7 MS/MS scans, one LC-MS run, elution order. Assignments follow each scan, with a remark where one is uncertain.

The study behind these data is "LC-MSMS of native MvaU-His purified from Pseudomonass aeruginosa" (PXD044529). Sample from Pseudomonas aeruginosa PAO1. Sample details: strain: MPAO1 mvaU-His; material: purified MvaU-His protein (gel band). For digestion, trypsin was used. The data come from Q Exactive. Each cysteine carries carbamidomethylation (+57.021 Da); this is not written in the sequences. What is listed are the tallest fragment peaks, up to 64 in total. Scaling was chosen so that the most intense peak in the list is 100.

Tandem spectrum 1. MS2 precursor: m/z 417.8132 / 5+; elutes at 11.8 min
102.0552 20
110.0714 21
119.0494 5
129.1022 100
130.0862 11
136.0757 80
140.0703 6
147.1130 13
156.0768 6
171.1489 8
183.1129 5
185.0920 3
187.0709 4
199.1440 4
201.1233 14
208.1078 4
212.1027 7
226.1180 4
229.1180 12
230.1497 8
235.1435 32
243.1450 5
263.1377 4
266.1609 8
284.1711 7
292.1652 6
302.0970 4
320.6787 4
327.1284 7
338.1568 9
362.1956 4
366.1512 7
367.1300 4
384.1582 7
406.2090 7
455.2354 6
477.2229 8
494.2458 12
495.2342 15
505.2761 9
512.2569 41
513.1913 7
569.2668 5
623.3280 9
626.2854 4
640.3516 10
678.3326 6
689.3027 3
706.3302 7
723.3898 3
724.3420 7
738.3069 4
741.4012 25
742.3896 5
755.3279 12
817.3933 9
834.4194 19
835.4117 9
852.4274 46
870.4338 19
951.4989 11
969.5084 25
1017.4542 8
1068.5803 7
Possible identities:
1. VYKNPNN(deam)GEVVETKGGNHK	favoured
2. VYKNPN(deam)NGEVVETKGGNHK	outside chance
Fragment assignments (best match):
Imm-E 102.06
Imm-H 110.07
y1-H2O 129.10
y1-NH3 130.09
Imm-Y 136.08
y1 147.11
internal VV-CO 171.15
internal GE 187.07
internal VV 199.14
internal EV-CO 201.12
internal NP 212.10
internal EV 229.12
internal TK 230.15
a2 235.14
internal KN 243.15
b2 263.14
y2-H2O 266.16
y2 284.17
internal YK 292.17
internal N(deam)GE 302.10
y6^2+ 320.68
internal PNN(deam) 327.13
y7-H2O^2+ 362.20
internal GGNH 366.15
internal YKN 406.21
y4 455.24
y14^3+ 495.23
b4 505.28
y5 512.26
internal PNN(deam)GE 513.19
y6-NH3 623.33
y6 640.35
y7-H2O 723.39
y7 741.40
b16-H2O^2+ 835.41
y8-H2O 852.43
y8 870.43
y9-H2O 951.50
y9 969.51
b9 1017.45
y10 1068.58

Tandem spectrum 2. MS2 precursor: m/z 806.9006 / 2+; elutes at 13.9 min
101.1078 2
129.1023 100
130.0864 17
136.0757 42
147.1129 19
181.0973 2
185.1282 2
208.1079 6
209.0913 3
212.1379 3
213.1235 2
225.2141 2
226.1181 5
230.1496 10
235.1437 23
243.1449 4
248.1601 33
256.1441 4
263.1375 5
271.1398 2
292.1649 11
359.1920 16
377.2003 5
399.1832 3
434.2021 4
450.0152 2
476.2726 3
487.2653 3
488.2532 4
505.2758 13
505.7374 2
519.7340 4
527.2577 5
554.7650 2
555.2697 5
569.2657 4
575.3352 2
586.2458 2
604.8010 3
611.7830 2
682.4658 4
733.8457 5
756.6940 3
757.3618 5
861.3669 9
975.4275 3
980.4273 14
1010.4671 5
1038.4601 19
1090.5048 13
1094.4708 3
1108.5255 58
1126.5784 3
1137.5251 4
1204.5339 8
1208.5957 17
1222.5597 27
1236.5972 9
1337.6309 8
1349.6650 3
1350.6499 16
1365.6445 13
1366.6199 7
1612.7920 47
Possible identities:
1. VYKNPNNGEVVETK + a sodium ion in place of a proton (+21.982 Da) (site open)	probable
Fragment assignments:
Imm-K 101.11
y1-H2O 129.10
y1-NH3 130.09
Imm-Y 136.08
y1 147.11
y2-H2O 230.15
a2 235.14
internal KN 243.14
y2 248.16
b2 263.14
internal YK 292.16
y3-H2O 359.19
y3 377.20
y4 476.27
b4-H2O 487.27
b4-NH3 488.25
b4 505.28
b9^2+ 519.73
y10^2+ 554.77
b10^2+ 569.27
y5 575.34
y11^2+ 611.78
b13^2+ 733.85
y13^2+ 757.36
a9 1010.47
b9 1038.46
y10-H2O 1090.50
y10 1108.53
b10 1137.53
y11-H2O 1204.53
a11 1208.60
y11 1222.56
b11 1236.60
y12 1350.65
b12 1365.64
parent 1612.79

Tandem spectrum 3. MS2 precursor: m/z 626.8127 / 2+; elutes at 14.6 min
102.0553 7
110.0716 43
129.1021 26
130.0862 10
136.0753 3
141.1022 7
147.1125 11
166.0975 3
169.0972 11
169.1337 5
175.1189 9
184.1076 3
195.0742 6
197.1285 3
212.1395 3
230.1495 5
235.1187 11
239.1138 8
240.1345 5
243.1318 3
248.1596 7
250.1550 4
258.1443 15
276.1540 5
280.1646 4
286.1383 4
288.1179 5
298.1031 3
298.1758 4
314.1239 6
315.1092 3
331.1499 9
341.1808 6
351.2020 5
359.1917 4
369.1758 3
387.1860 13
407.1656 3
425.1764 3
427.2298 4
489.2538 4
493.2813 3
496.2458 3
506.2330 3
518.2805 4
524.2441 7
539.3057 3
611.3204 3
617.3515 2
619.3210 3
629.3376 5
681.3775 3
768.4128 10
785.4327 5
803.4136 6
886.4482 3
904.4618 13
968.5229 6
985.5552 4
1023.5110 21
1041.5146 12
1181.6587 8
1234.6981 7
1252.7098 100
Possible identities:
1. NPHTGEVIET(fo)K	probable
Theoretical neutral mass: 1251.6095 Da; Mass error: +1.1 ppm; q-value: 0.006
Fragment assignments:
Imm-E 102.06
Imm-H 110.07
y1-H2O 129.10
y1-NH3 130.09
y1 147.11
a2 184.11
b2-NH3 195.07
y2-H2O 258.14
y2 276.15
internal GEV 286.14
internal TGE 288.12
b3-H2O 331.15
y3-H2O 387.19
internal HTGE 425.18
y4 518.28
y5 617.35
y7 803.41
y8-H2O 886.45
y8 904.46
y9-H2O 1023.51
y9 1041.51

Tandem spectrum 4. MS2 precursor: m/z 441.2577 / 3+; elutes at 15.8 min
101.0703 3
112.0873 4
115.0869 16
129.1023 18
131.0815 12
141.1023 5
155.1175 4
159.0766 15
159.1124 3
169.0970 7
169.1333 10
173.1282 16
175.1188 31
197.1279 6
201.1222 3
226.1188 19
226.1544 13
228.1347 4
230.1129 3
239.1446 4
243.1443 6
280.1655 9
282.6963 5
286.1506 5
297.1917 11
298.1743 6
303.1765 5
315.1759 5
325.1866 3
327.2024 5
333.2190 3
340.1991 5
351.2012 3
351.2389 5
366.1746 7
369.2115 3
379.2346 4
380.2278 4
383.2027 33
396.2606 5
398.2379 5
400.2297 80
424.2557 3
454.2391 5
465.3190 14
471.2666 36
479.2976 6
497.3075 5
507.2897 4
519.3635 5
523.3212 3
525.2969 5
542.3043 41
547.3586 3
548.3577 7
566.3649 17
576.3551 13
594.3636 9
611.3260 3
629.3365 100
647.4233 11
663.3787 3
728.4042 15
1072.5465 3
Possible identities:
1. PKAPVTVSAAPQR	secure
Theoretical neutral mass: 1320.7514 Da; Mass error: -0.1 ppm
Fragment assignments:
Imm-Q 101.07
Imm-R-NH3 112.09
internal SA-CO 131.08
internal AP-CO 141.10
internal SA 159.08
internal AP 169.10
internal PV-CO 169.13
internal VT-CO 173.13
y1 175.12
internal PV 197.13
internal VT 201.12
internal PQ 226.12
b2 226.15
internal SAA 230.11
b3-NH3 280.17
y2-NH3 286.15
b3 297.19
internal PVT 298.17
y2 303.18
internal APVT 369.21
y3-NH3 383.20
internal KAPV 396.26
y3 400.23
y4-NH3 454.24
y4 471.27
y5 542.30
a6 566.36
b6-H2O 576.36
b6 594.36
y6-H2O 611.33
y6 629.34
y7 728.40

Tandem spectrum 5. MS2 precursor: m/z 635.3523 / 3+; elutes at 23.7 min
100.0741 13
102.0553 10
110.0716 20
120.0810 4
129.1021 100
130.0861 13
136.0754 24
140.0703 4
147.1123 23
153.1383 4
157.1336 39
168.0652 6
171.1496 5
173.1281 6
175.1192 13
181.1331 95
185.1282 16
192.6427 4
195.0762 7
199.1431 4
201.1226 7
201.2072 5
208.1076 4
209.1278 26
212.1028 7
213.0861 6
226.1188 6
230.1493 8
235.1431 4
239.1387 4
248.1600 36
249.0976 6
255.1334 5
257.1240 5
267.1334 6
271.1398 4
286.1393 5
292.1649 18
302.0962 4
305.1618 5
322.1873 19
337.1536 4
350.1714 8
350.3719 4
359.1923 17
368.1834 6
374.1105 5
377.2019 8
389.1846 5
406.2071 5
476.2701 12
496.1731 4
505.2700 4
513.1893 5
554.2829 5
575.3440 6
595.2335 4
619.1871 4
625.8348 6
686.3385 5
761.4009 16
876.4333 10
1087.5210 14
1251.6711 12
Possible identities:
1. ALKVYKNPNN(deam)GEVVETK	favoured
2. ALKVYKNPNNGEVVETK at M+1	outside chance
Fragment assignments (best match):
Imm-E 102.06
y1-H2O 129.10
y1-NH3 130.09
Imm-Y 136.08
y1 147.11
a2 157.13
b2 185.13
y2-H2O 230.15
y2 248.16
internal GEV 286.14
internal N(deam)GE 302.10
y3-H2O 359.19
y3 377.20
internal YKN 406.21
y4 476.27
internal PNN(deam)GE 513.19
y7 761.40
y8 876.43
y10 1087.52

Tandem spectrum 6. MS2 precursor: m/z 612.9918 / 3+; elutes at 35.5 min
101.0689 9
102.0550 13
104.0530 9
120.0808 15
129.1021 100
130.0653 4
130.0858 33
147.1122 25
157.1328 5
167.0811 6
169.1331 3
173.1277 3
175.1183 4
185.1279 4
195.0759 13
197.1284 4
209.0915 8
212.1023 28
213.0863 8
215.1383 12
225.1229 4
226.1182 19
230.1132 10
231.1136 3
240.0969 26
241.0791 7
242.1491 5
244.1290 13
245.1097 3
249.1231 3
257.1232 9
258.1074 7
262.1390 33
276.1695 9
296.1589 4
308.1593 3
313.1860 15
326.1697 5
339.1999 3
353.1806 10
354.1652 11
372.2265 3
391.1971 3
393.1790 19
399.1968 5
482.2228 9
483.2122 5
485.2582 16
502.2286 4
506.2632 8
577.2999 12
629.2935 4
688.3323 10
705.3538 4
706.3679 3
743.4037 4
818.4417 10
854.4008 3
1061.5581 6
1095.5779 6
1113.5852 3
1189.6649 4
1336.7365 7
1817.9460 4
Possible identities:
1. QELEFKDKLQALMDK at M+1	secure
Theoretical neutral mass: 1834.9499 Da
Fragment assignments:
a1 101.07
Imm-E 102.06
Imm-M 104.05
Imm-F 120.08
y1-H2O 129.10
y1-NH3 130.09
y1 147.11
internal AL-CO 157.13
internal AL 185.13
a2 230.11
b2-H2O 240.10
b2-NH3 241.08
internal LQ 242.15
y2-H2O 244.13
y2-NH3 245.11
b2 258.11
y2 262.14
internal FK 276.17
internal LQA 313.19
y6^2+ 353.18
b3-NH3 354.17
internal FKD 391.20
y3 393.18
b4-H2O 482.22
b4-NH3 483.21
y4 506.26
y5 577.30
b5-H2O 629.29
y6-NH3 688.33
y6 705.35
y7 818.44
y9 1061.56
b9-H2O 1113.59
y10 1189.66
y11 1336.74

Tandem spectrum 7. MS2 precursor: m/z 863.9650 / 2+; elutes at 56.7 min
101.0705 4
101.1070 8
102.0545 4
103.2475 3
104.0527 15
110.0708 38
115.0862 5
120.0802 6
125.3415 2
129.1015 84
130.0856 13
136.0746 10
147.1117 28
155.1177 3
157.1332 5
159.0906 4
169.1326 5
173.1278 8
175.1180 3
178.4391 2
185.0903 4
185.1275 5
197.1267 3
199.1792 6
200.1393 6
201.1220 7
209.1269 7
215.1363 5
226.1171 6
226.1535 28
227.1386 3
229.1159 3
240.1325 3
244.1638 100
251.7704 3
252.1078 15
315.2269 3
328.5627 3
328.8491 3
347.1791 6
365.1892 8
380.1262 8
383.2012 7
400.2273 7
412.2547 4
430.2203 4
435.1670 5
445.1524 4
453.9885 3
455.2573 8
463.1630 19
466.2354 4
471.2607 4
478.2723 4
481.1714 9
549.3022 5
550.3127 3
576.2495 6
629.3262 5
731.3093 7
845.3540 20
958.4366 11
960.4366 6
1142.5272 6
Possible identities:
1. (fo)-YGMTLHNIIAILDPK	probable
Theoretical neutral mass: 1725.9124 Da; Mass error: +1.8 ppm; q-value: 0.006
Fragment assignments:
Imm-K 101.11
Imm-M 104.05
Imm-H 110.07
y1-H2O 129.10
y1-NH3 130.09
Imm-Y 136.07
y1 147.11
internal IA-CO 157.13
internal IA 185.13
internal TL-H2O 197.13
internal LD-CO 201.12
internal TL 215.14
y2-H2O 226.15
y2-NH3 227.14
internal LD 229.12
y2 244.16
internal HN 252.11
internal LHN 365.19
b3 380.13
internal NIIA 412.25
b4-H2O 463.16
internal TLHN 466.24
internal LHNI 478.27
b4 481.17
b5-H2O 576.25
b6 731.31
b7 845.35
b8 958.44